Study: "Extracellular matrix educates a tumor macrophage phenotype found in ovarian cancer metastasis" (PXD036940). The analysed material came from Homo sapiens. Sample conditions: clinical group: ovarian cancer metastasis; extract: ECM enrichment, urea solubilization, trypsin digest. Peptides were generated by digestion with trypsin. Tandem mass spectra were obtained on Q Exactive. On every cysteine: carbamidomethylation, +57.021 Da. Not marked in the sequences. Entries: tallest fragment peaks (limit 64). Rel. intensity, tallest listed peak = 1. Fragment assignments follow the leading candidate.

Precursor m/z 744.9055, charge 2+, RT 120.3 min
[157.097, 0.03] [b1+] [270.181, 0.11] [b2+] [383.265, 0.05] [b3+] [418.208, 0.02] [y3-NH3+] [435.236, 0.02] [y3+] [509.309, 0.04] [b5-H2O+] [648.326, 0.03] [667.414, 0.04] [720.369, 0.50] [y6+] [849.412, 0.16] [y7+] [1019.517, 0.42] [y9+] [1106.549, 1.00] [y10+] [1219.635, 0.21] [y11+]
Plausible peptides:
1. [+43.0058]-ILISGLEPSTPYR: 0.90
Calculated mass: 1487.7984 Da
Error: -1.3 ppm
Cleavages seen: 7 of 12
Order not fixed by the main ion series: G5-L6, P8-T10, P11-R13